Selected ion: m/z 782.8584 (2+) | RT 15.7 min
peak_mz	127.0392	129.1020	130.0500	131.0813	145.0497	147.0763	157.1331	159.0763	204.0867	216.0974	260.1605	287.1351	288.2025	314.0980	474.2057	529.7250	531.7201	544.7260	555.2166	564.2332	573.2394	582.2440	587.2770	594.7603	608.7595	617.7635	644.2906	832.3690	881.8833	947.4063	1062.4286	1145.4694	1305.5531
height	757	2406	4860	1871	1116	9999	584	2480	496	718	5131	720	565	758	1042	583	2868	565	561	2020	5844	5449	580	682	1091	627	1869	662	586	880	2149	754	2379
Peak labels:
y1	147.0763
b13-H2O 2+	573.2394
b13 2+	582.2440
y2	260.1605
y1-NH3	130.0500
b12 2+	531.7201
b2	159.0763
b15	1305.5531
b12	1062.4286
a2	131.0813
b14-H2O 2+	608.7595
b11 2+	474.2057
b11	947.4063
b13-H2O	1145.4694
b4	287.1351
b3	216.0974
b14 2+	617.7635
b7	587.2770
Leading candidate: SAGAKGDGSTDDTAAIQ
Match confidence: 99%
Mods: none
Elemental formula: C61H101N19O29
Calculated monoisotopic mass: 1563.7013 Da
Error: +0.6 ppm
Intensity explained: 78%
Measured neutral mass: 1563.702 Da
Specificity: one end was not made by the enzyme
Order not shown by the fragments: S1-A2, K5-D7, G8-D11

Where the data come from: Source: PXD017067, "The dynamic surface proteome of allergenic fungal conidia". Conditions of this sample: material: resting conidia. Enzyme: trypsin. The measurements were made on Q Exactive.